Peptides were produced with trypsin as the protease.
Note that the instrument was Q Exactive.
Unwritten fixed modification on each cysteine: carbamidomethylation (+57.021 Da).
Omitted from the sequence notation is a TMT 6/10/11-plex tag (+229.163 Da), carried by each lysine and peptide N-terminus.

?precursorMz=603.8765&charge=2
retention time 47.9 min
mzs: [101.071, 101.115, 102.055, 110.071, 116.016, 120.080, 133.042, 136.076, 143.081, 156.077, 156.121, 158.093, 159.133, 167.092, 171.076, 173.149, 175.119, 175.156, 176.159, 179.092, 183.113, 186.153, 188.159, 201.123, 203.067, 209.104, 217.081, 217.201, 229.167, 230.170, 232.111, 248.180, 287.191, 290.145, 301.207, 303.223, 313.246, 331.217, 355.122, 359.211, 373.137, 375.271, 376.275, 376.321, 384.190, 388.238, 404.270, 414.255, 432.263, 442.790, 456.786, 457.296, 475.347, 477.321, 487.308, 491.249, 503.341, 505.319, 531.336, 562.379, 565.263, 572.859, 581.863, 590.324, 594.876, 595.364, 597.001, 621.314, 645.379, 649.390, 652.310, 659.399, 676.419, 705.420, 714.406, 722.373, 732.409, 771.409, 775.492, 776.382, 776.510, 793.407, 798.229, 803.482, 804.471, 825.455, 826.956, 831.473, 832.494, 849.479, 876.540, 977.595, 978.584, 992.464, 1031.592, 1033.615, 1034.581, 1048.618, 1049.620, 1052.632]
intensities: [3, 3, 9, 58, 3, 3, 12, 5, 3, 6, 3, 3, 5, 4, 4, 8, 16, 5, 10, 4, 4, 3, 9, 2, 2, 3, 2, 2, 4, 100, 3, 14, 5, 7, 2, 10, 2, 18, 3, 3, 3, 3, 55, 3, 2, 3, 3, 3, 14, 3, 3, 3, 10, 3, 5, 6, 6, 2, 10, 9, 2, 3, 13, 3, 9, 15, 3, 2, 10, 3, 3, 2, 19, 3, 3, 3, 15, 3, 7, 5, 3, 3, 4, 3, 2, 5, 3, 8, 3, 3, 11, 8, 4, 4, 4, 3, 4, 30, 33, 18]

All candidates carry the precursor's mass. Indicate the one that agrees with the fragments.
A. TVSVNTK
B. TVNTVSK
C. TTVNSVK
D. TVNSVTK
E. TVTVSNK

C. Matched b and y ions: 5 for A, 6 for B, 12 for C, 5 for D and 6 for E.

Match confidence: 0.99
Ion assignments: cleaved tag 230.17, a1+ 303.22, b1+ 331.22, y1+ 376.28, a2+ 404.27, b2-H2O+ 414.26, b2+ 432.26, y2+ 475.35, a3+ 503.34, b3+ 531.34, y3+ 562.38, precursor-H2O++ 594.88, precursor-NH3++ 595.36, b4+ 645.38, y4-NH3+ 659.40, y4+ 676.42, b5-H2O+ 714.41, b5+ 732.41, y5+ 775.49, a6+ 803.48, b6+ 831.47, y6+ 876.54